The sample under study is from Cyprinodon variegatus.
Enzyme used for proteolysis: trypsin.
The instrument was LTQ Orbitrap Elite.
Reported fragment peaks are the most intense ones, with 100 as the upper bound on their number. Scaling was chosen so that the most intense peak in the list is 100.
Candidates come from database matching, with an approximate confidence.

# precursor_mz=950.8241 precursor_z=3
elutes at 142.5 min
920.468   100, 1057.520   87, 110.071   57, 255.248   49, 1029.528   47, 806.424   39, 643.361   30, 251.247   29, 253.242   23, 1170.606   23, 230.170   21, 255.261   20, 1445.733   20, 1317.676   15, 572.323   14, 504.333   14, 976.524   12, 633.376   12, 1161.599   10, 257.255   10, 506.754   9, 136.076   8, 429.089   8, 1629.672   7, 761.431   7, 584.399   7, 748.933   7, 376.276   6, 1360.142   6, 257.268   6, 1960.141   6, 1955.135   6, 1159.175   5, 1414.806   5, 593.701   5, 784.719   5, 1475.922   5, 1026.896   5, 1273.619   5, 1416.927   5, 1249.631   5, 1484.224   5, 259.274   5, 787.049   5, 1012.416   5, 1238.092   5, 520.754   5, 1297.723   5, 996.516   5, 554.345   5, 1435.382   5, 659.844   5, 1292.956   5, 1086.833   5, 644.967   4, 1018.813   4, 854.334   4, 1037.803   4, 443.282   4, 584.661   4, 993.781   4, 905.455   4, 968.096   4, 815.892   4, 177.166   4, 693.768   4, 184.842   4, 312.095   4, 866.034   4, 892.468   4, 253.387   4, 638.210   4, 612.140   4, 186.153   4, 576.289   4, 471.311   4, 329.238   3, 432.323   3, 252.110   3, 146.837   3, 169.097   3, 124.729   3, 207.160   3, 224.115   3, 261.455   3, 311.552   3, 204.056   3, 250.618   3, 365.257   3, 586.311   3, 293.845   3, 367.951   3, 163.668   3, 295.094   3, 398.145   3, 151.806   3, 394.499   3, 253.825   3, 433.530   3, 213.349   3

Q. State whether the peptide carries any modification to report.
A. Yes, list a TMT 6/10/11-plex tag on the N-terminus and a TMT 6/10/11-plex tag on K20.

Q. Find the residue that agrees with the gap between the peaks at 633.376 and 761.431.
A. The peaks are 128.055 apart, matching glutamine (Q) with residue mass 128.059.

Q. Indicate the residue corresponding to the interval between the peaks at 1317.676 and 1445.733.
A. The separation is 128.057, consistent with glutamine (Q) at residue mass 128.059.

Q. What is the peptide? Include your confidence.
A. [TMT6plex]-VNEAYNHLFQMLGQSQQEQK[TMT6plex] [very strong]

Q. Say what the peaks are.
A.
* 920.468 = b6
* 1057.520 = b7
* 110.071 = immonium H
* 1029.528 = a7
* 806.424 = b5
* 643.361 = b4
* 1170.606 = b8
* 230.170 = tag ion
* 1445.733 = b10
* 1317.676 = b9
* 572.323 = b3
* 504.333 = y2
* 976.524 = y6
* 633.376 = y3
* 1161.599 = y8
* 136.076 = immonium Y
* 761.431 = y4
* 376.276 = y1
* 1238.092 = b19 2+
* 520.754 = b7-NH3 2+
* 443.282 = b2
* 892.468 = a6
* 329.238 = b1
* 252.110 = int(NH)
* 224.115 = int(NH-CO)